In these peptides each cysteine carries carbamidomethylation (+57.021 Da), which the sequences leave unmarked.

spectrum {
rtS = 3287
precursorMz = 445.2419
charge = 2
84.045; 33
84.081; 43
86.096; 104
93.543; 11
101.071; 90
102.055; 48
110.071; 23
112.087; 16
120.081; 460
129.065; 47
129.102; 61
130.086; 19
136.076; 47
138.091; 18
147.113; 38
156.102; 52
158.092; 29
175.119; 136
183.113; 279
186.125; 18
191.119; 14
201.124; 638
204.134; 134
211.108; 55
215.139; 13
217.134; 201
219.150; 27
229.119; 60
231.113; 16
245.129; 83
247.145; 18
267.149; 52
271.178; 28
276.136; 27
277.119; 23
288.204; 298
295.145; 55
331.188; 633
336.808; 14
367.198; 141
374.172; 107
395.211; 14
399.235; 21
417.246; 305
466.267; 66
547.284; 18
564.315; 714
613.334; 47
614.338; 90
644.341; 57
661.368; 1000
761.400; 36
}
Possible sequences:
* EVPFEIR - confident, 99%
PTMs: none
Formula: C41H64N10O12
Calculated monoisotopic mass: 888.4705 Da
Mass error: -1.4 ppm
Intensity explained: 77%
Bond coverage: 5 of 6
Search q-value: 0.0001
Protein: Spindle assembly abnormal protein 6 N-terminal domain-containing protein (TGME49_301420, A0A125YIU0)
Position in protein: 47-53
Species: Toxoplasma gondii
Explained peaks: 661.368 -> y5, 564.315 -> y4, 201.124 -> a2, 331.188 -> y5++, 120.081 -> immonium F, 417.246 -> y3, 288.204 -> y2, 217.134 -> PF-CO internal, 175.119 -> y1, 374.172 -> PFE internal, 86.096 -> immonium L/I, 245.129 -> PF internal, 229.119 -> b2, 644.341 -> y5-NH3, 211.108 -> b2-H2O, 102.055 -> a1, 84.045 -> immonium E-H2O, 158.092 -> y1-NH3, 271.178 -> y2-NH3, 277.119 -> FE internal, 399.235 -> y3-H2O, 547.284 -> y4-NH3, 112.087 -> immonium R-NH3
Apparently also in the isolation window: GAFFVYGK (2+), giving 129.065 -> b2, 147.113 -> y1, 204.134 -> y2, 276.136 -> b3, 367.198 -> y3, 466.267 -> y4, 613.334 -> y5

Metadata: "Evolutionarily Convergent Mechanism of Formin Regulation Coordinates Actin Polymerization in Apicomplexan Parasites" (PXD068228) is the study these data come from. Source organism: Toxoplasma gondii ME49. Conditions of this sample: strain: ME49; extract: in-gel tryptic digest. Proteolysis: trypsin. The mass spectrometer used for acquisition was Orbitrap Eclipse.